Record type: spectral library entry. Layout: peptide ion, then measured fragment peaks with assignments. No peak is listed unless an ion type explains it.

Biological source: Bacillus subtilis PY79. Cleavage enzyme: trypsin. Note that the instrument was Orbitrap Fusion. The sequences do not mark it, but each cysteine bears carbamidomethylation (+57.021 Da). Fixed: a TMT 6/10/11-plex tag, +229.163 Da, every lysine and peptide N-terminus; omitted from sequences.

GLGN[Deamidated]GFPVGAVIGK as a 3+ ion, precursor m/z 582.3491
120.081	172	immonium F
169.134	104	int. PV-CO
197.129	53	int. PV
230.171	470	whole tag
254.150	172	int. PVG
325.188	53	int. PVGA
376.277	303	y1
415.288	54	y2-H2O
433.298	563	y2
546.383	392	y3
572.326	128	b4
629.348	326	b5
645.452	92	y4
748.422	328	a6
773.511	139	y6
776.417	999	b6
873.469	105	b7
972.537	45	b8
1029.559	118	b9
1072.602	38	a10
1100.597	127	b10
ID confidence: very likely, 95%